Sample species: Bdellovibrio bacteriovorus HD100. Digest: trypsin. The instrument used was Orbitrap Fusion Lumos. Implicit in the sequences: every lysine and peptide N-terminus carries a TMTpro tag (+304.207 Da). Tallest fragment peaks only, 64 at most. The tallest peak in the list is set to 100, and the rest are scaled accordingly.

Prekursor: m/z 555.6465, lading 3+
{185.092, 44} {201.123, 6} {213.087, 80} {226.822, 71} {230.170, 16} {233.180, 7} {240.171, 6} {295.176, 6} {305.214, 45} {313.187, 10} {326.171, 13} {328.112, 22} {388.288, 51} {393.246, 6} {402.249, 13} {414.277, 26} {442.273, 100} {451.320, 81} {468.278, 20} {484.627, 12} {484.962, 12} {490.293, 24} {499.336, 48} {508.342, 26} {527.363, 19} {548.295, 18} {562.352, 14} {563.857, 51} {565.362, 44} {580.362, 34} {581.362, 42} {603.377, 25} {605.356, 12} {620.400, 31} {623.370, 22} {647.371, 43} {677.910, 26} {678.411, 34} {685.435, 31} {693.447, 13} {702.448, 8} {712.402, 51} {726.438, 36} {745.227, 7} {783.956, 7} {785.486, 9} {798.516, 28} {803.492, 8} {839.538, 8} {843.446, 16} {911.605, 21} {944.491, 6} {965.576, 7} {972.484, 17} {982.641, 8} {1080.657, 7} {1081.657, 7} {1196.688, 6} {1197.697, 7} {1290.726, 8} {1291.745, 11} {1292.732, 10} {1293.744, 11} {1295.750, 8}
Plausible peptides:
1) YLMMEIEK: very strong, 99%
Formula: C63[13C]14H127N11[15N]4O20S2
Precursor mass error: +0.1 ppm
Intensity explained: 22%
Bonds covered: 7 of 7
From protein: Uncharacterized protein (Bd3505, Q6MHN5)
Protein positions: 15-22
Taxon: Bdellovibrio bacteriovorus
Observed mass: 1663.918 Da
Peak annotations: intact tag (305.21); y1 (451.32); b1 (468.28); y2-H2O (562.35); y2 (580.36); b2 (581.36); y3 (693.45); b3 (712.40); b4 (843.45); a5 (944.49); b5 (972.48)
Likely interfering peptide: GQLVTVVGPITGAVDGK (4+, m/z 555.59): b2 (490.29); y2 (508.34); b3 (603.38); y3 (623.37); b4 (702.45); b5 (803.49)